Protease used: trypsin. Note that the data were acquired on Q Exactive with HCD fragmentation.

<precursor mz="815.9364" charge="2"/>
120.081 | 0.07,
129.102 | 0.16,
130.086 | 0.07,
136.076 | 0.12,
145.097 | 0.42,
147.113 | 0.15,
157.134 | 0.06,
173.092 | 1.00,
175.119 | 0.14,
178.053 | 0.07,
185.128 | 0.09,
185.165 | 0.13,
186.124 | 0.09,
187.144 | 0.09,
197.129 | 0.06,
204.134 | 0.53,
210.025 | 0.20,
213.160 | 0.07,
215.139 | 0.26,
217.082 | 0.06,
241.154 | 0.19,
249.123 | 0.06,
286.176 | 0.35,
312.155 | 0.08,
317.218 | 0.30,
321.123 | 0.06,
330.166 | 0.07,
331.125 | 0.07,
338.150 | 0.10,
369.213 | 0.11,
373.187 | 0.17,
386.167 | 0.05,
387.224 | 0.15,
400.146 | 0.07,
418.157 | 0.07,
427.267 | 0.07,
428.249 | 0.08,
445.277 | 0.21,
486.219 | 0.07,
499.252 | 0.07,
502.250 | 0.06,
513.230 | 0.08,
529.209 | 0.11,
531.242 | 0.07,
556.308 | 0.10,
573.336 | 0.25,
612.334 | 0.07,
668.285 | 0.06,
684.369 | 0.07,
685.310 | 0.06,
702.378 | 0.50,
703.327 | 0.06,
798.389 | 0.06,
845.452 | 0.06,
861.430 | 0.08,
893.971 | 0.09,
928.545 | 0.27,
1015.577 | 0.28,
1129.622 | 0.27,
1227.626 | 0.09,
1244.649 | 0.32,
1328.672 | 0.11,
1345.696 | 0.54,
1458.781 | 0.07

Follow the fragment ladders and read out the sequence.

The neutral mass is 1629.858 Da for the 2+ precursor at m/z 815.9364.

Series: y; read from: C-terminus; start: water plus a proton (19.018):
y1 147.113: +128.095 = K
y2 204.134: +57.021 = G
y3 317.218: +113.084 = L/I
y4 445.277: +128.059 = Q
y5 573.336: +128.059 = Q
y6 702.378: +129.042 = E
y8 928.545: +226.167 = perhaps L/I + L/I
y9 1015.577: +87.032 = S
y10 1129.622: +114.045 = N
y11 1244.649: +115.027 = D
y12 1345.696: +101.047 = T
y13 1458.781: +113.085 = L/I
The whole peptide (MH+) lies 172.08 above the last y ion, matching possibly A + T

b ladder, starting at 1.007 for a proton, read from the N-terminus:
b2 173.092: +172.085 = possibly A + T
b3 286.176: +113.084 = L/I
b4 387.224: +101.048 = T
b5 502.250: +115.026 = D
b7 703.327: +201.077 = possibly N + S

The steps fix [172.085]LTDNS[226.167]EQQLGK, where a mass stands for residues that they leave open. Leu and Ile weigh the same, so both are written L.

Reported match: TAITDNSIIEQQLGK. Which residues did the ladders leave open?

Gap 172.085 -> TA (172.085)
Gap 226.167 -> II (226.168)
Total: 1629.857 Da calculated, 1629.858 Da from the precursor.

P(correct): 99%
Annotation: b2+ at 173.092, y12+ at 1345.696, y2+ at 204.134, y6+ at 702.378, a2+ at 145.097, b3+ at 286.176, y11+ at 1244.649, y3+ at 317.218, y9+ at 1015.577, y8+ at 928.545, y10+ at 1129.622, int. IT at 215.139, y5+ at 573.336, y4+ at 445.277, y1-H2O+ at 129.102, y1+ at 147.113, b4+ at 387.224, b4-H2O+ at 369.213, y12-NH3+ at 1328.672, y5-NH3+ at 556.308, int. IT-CO at 187.144, y2-H2O+ at 186.124, int. AI at 185.128, y11-NH3+ at 1227.626, int. ITD-H2O at 312.155, y4-NH3+ at 428.249, y13+ at 1458.781, y1-NH3+ at 130.086, int. TDNS at 418.157, int. ITD at 330.166, y6-H2O+ at 684.369, int. IEQQ at 499.252, int. TDN at 331.125, y4-H2O+ at 427.267, b5+ at 502.250, int. AI-CO at 157.134, b7-H2O+ at 685.310, b7+ at 703.327, int. TD at 217.082, int. IT-H2O at 197.129, int. EQQ at 386.167